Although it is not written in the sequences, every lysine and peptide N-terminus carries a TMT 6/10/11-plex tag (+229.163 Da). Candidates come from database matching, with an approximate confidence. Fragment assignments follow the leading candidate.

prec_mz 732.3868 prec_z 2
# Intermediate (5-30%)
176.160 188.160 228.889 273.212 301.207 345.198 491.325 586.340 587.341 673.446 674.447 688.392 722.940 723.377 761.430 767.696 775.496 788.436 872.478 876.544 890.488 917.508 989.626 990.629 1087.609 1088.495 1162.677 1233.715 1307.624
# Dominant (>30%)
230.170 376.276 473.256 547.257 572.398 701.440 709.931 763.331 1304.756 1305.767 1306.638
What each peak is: 376.276 = y1, 701.440 = y4, 917.508 = y6, 345.198 = b1, 547.257 = b3, 763.331 = b5, 1088.495 = b8, 723.377 = precursor-H2O^2, 230.170 = tag ion
Matches:
  DSDTDPLDK (confidence 98%)
Modifications: only the fixed ones; Calculated monoisotopic mass: 1462.7557 Da; Precursor error: +2.3 ppm; Bond coverage: 4 of 8; Protein: S-adenosylmethionine synthase (metK, A0A0E3CQR5); Position in protein: 115-123; Precursor neutral mass: 1462.759 Da; Residues whose order the peaks leave open: S2-D3, T4-D5, P6-D8
Likely co-fragmented peptide: AGDITTTPVK, 2+, precursor 730.94. Ions: 473.256 = b3, 572.398 = y3, 586.340 = b4, 673.446 = y4, 788.436 = b6

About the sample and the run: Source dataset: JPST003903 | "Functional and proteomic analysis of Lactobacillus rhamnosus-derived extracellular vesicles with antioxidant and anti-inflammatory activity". Sample species: Lacticaseibacillus rhamnosus. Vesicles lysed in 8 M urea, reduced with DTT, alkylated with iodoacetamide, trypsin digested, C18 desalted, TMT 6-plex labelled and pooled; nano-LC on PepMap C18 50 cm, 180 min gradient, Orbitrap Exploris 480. Experimental condition: strain: BS-Pro-8 (KCTC 15876BP); material: bacterial vesicles (extracellular vesicles and cell-derived vesicles, pooled); method: TMT 6-plex, nano-LC C18, Orbitrap Exploris 480; tmt channels: extracellular vesicles and cell-derived vesicles. Protease for the digest: trypsin. Method used for fragmentation: HCD.